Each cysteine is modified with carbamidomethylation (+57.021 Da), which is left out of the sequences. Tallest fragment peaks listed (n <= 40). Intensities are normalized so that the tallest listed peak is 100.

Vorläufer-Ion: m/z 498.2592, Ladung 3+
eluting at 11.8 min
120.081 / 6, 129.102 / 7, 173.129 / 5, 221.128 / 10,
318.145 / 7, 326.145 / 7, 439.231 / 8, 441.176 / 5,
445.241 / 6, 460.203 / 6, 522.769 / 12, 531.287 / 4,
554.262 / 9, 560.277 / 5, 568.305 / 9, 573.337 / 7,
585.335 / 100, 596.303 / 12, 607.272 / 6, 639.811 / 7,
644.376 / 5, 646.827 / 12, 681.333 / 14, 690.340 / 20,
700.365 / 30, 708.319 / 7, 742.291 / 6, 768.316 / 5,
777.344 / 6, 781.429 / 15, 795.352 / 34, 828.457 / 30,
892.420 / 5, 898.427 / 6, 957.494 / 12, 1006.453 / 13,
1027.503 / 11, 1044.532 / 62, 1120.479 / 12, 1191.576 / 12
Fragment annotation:
mz,ion
585.335,y5
700.365,y6 +D
828.457,y7 +K
957.494,y8 +E
1044.532,y9 +S
522.769,y9²⁺
596.303,y10²⁺ +F
646.827,y11²⁺ +T
690.340,y12²⁺ +S
129.102,y1-H2O
568.305,y5-NH3
1027.503,y9-NH3
681.333,y12-H2O²⁺
173.129,a2
326.145,int(PNN)
439.231,int(PNNI)
441.176,int(DPNN)
460.203,int(SEKD)
120.081,imm. F
ID: ISTFSEKDPNNIK, probability 99%
PTMs: none | Precursor neutral mass: 1491.756 Da | Residues the ladder does not order: P9-K13

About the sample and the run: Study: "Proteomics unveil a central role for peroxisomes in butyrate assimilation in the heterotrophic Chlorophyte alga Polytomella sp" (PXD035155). Sample origin: Polytomella sp. SAG 198.80. The sample: strain: SAG 198.80; material: cells; medium: HBP medium with butyrate (1 gC/L); time: exponential growth phase. Proteins were cut into peptides with trypsin. Note that the instrument was Q Exactive HF.